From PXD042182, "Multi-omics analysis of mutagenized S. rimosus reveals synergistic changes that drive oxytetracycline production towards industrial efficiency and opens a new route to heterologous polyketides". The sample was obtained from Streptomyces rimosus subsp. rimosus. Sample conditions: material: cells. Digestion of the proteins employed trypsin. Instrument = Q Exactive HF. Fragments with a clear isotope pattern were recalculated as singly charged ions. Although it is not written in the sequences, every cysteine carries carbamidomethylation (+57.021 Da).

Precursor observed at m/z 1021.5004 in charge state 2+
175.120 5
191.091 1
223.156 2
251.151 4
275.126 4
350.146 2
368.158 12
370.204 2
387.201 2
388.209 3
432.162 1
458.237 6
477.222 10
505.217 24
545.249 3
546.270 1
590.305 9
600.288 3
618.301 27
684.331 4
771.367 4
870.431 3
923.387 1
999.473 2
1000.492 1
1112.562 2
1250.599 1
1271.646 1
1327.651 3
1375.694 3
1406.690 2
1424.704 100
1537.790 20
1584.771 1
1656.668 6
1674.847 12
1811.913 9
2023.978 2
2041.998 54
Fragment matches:
175.120 y1
387.201 y3
458.237 y4
684.331 y6
771.367 y7
870.431 y8
999.473 y9
1112.562 y10
1327.651 y12
1424.704 y13
1537.790 y14
1674.847 y15
1811.913 y16
368.158 b3
505.217 b4
618.301 b5
1271.646 b11
1584.771 b14
1406.690 y13-H2O
350.146 b3-H2O
600.288 b5-H2O
477.222 a4
590.305 a5
2041.998 precursor
223.156 int(HL-CO)
251.151 int(HL)
275.126 int(HH)
388.209 int(HHL)
Best hit: TEHHLPSQLEVSPEAPDR
Assignment confidence: high
Error: -0.1 ppm | Explained intensity: 93% | Bond coverage: 13 of 17 | Protein: Fructose-1,6-bisphosphatase (glpX, A0ABY3YZG8) | Species: Streptomyces rimosus | Order not shown by the fragments: T1-E2, S7-Q8, P13-E14, P16-D17